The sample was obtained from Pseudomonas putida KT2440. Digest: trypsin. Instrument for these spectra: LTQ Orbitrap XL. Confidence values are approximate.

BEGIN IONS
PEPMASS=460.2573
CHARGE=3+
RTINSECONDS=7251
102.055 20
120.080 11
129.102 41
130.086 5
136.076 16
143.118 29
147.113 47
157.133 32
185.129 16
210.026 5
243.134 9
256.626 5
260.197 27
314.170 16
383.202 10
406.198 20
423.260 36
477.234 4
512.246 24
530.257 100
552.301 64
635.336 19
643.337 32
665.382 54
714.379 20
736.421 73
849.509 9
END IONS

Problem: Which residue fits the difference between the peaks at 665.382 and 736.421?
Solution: They sit 71.039 apart, and that matches alanine (A) (residue mass 71.037).

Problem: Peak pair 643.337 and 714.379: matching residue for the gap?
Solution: With a residue mass of 71.037, alanine (A) matches the gap of 71.042.

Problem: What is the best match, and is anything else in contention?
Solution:
1. KGNTEIAIEYLK | 99%

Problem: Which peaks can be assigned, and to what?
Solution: [(530.257, "b5"), (736.421, "y6"), (552.301, "y4"), (665.382, "y5"), (147.113, "y1"), (129.102, "y1-H2O"), (423.260, "y3"), (157.133, "IA-CO internal"), (643.337, "b6"), (260.197, "y2"), (512.246, "b5-H2O"), (102.055, "immonium E"), (406.198, "IEY internal"), (714.379, "b7"), (314.170, "EIA internal"), (185.129, "IA internal"), (136.076, "immonium Y"), (383.202, "b4-H2O"), (849.509, "y7"), (243.134, "EI internal"), (130.086, "y1-NH3"), (256.626, "b5-H2O++"), (477.234, "AIEY internal")]

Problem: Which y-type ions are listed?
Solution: y1, y2, y3, y4, y5, y6 and y7.

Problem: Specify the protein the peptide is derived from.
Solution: Sulfate ABC transporter (sbp-II, Q88CK9), residues 264 to 275.

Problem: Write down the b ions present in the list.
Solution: b5, b6 and b7.